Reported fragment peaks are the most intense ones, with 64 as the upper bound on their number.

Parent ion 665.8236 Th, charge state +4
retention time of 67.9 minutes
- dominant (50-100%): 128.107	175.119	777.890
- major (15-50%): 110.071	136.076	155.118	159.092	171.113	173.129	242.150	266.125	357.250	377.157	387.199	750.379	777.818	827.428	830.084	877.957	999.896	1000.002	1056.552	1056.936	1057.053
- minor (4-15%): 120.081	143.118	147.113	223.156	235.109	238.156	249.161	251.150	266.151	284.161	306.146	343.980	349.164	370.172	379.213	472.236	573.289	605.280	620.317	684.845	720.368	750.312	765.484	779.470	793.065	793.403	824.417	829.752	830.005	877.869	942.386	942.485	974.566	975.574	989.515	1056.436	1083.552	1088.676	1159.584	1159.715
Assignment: [Acetyl]-LQGAHLDETVWERPHEFWPDR
Confidence: 90%
PTMs: acetylation on the N-terminus | Monoisotopic mass: 2659.2568 Da | Matched intensity: 29% | Cleavages seen: 5 of 20 | Organism: Homo sapiens | Measured neutral mass: 2659.265 Da | Residues the ladder does not order: L1-Q2, G3-E12, R13-F17, P19-D20
Peak assignments: imm(H) at 110.071 | imm(F) at 120.081 | a1 at 128.107 | imm(W) at 159.092 | y1 at 175.119 | int GAH at 266.125 | b2-18 at 266.151 | b2 at 284.161 | y3-17 at 370.172 | int GAHL at 379.213 | y3 at 387.199 | y4 at 573.289 | y9(2+) at 620.317

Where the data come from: organism=Homo sapiens. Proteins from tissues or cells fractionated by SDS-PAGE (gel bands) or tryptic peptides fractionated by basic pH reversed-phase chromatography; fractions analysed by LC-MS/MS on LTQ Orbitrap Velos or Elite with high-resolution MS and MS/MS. The sample: clinical group: histologically normal; time: adult; material: adrenal gland; extract: SDS-PAGE gel protein fractionation; method: gel fractionation, LTQ Orbitrap Elite; fraction: 14. Which fragmentation method? HCD.